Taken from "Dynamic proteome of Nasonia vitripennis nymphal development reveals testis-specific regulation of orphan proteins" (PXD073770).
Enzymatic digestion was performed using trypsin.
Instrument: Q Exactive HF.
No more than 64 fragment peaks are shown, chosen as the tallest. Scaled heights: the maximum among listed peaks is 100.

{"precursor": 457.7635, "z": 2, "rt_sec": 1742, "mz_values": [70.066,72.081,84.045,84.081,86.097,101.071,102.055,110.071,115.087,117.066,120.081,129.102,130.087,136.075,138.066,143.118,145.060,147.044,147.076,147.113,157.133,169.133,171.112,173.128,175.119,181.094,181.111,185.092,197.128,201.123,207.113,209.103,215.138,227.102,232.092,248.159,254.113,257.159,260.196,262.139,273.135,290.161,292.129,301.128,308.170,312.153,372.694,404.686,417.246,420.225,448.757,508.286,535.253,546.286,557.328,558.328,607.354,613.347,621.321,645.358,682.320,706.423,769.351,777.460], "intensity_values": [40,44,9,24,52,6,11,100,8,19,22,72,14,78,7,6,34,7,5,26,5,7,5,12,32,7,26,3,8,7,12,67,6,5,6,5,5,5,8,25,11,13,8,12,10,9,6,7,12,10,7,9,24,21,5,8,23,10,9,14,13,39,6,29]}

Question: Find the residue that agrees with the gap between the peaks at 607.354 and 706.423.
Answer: Gap 99.069: valine (V), residue mass 99.068.

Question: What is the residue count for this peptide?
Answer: 8 residues long.

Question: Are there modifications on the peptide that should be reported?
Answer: The answer is no.

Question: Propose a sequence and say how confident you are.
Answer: HAVVSFVR - 99%

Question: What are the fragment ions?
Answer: 72.081 immonium V, 110.071 immonium H, 120.081 immonium F, 175.119 y1, 181.111 a2, 209.103 b2, 257.159 y2-NH3, 290.161 b3-H2O, 308.170 b3, 448.757 prec-H2O(2+), 508.286 y4, 607.354 y5, 706.423 y6, 777.460 y7